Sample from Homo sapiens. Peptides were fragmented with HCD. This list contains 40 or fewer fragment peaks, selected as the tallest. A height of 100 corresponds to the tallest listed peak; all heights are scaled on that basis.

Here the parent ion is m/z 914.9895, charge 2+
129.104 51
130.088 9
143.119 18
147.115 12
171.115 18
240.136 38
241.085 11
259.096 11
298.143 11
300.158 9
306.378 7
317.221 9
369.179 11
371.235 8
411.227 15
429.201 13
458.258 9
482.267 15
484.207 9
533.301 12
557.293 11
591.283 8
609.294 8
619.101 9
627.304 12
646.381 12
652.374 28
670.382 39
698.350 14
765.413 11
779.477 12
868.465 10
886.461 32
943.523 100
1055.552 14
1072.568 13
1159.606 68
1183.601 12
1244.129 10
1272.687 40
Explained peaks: 129.104 (y1-H2O+) | 130.088 (y1-NH3+) | 147.115 (y1+) | 298.143 (EPA internal) | 317.221 (y3+) | 411.227 (PAEL internal) | 533.301 (y5+) | 627.304 (PAELTD internal) | 646.381 (y6+) | 943.523 (y9+) | 1072.568 (y10+) | 1159.606 (y11+) | 1272.687 (y12+)
Assignment: (+43.01)-MLLRLSEPAELTDAVK (0.90)
Mods: carbamylation on the N-terminus | Formula: C79H137N21O26S | Source protein: Prostate-specific antigen (KLK3, P07288) | Measured neutral mass: 1827.964 Da